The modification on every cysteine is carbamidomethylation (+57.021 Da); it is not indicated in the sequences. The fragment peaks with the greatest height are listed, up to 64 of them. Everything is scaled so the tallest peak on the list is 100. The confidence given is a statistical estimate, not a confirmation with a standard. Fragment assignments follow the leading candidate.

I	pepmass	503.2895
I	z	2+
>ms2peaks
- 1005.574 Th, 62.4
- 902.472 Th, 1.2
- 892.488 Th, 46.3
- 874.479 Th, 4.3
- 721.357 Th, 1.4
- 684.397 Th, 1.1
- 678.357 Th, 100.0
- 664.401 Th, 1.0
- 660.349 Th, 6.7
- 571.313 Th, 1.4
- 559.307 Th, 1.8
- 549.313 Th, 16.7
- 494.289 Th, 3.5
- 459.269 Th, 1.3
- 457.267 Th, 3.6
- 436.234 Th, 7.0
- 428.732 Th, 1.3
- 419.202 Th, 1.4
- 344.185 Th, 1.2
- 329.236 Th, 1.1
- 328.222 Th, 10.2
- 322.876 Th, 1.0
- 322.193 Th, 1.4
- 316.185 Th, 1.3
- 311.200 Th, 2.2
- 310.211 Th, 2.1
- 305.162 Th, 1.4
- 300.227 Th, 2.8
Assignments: a2 (300.227); y2-NH3 (305.162); b2-H2O (310.211); b2-NH3 (311.200); y2 (322.193); b2 (328.222); y3-NH3 (419.202); y3 (436.234); b3 (457.267); parent-H2O^2+ (494.289); y4 (549.313); K[hydroxyisobutyryl]EIN internal (571.313); y5-H2O (660.349); y5 (678.357); b5 (684.397); y6-H2O (874.479); y6 (892.488); parent (1005.574)
Assignment: LK[hydroxyisobutyryl]EINFR - 90%
Theoretical neutral mass: 1004.5655 Da
Precursor mass error: -1.0 ppm
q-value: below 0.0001
Source protein: Leucine-rich repeat-containing protein 47 (Lrrc47, Q505F5)
Protein positions: 229-235
Species: Mus musculus

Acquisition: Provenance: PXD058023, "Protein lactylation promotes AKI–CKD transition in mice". Derived from Mus musculus. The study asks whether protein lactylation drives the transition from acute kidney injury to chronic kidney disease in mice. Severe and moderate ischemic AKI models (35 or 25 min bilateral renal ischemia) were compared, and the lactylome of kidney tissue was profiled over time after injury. The sample: material: kidney. Enzyme: trypsin. Analysis was carried out on timsTOF Pro. Where isotope peaks gave a fragment's charge, it was converted to its singly charged m/z.